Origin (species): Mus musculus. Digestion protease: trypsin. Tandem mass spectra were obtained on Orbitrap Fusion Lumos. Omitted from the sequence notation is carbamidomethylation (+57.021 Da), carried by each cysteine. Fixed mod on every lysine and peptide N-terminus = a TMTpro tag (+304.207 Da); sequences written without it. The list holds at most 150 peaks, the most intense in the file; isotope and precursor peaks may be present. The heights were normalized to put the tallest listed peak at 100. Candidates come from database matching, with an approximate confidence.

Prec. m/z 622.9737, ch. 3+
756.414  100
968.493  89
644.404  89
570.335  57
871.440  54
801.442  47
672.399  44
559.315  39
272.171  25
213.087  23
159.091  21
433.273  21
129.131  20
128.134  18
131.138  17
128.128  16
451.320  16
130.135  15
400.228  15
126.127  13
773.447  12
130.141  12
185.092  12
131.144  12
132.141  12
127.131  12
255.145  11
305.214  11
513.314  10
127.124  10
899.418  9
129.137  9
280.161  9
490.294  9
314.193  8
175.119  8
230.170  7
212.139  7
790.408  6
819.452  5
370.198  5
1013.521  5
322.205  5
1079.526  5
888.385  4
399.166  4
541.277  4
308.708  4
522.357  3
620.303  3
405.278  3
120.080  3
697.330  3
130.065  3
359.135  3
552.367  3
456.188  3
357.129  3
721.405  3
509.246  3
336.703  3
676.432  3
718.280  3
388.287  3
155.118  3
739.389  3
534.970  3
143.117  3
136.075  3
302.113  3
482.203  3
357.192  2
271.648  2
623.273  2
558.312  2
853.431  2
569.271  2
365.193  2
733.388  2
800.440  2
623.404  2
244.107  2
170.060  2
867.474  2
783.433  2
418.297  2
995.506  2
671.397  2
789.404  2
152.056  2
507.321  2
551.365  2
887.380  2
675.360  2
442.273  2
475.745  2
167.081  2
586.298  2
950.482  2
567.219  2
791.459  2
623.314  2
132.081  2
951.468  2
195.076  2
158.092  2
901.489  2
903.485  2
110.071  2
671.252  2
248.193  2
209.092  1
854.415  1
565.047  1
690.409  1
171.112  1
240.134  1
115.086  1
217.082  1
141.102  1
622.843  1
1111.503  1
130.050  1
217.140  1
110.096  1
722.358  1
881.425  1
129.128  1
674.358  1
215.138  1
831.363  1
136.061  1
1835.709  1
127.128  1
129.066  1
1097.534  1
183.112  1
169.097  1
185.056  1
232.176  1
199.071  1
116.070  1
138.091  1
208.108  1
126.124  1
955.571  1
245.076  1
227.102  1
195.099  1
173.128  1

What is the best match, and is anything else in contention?
QGS[Phospho]LEPDWGLQPR, 99%

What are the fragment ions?
y1 at 175.119, y2 at 272.171, y3 at 400.228, y4 at 513.314, y5 at 570.335, y6 at 756.414, y7 at 871.440, y8 at 968.493, y9 at 1097.534, b1 at 433.273, b2 at 490.294, b5 at 899.418, b7 at 1111.503, y1-NH3 at 158.092, y2-NH3 at 255.145, y6-NH3 at 739.389, y6-NH3++ at 370.198, y7-H2O at 853.431, y7-NH3 at 854.415, y8-H2O at 950.482, y8-NH3 at 951.468, y8-H2O++ at 475.745, y9-H2O at 1079.526, b3-H3PO4 at 559.315, b4-H3PO4 at 672.399, b5-H3PO4 at 801.442, b7-H3PO4 at 1013.521, a1 at 405.278, internal GL-CO at 143.117, internal GL at 171.112, internal PD-CO at 185.092, internal EP-H2O at 209.092, internal PD at 213.087, internal EP at 227.102, internal WG at 244.107, internal DW at 302.113, internal WGL at 357.192, internal DWG at 359.135, internal PDW at 399.166, internal PDWG at 456.188, internal PDWGL at 569.271, internal PDWGLQ at 697.330, immonium W at 159.091, whole tag at 305.214, reporter ion at 126.124, reporter ion at 126.127, reporter ion at 127.124, reporter ion at 127.128, reporter ion at 127.131, reporter ion at 128.128, reporter ion at 128.134, reporter ion at 129.128, reporter ion at 129.131, reporter ion at 129.137, reporter ion at 130.135, reporter ion at 130.141, reporter ion at 131.138, reporter ion at 131.144, reporter ion at 132.141

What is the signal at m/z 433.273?
The peak at m/z 433.273 is b1: the first residue (Q), charge 1+.

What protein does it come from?
Transmembrane protein C16orf54 homolog (Q8C708), residues 193 to 205.

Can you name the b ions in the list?
b1, b2, b5 and b7.

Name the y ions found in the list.
y1, y2, y3, y4, y5, y6, y7, y8 and y9.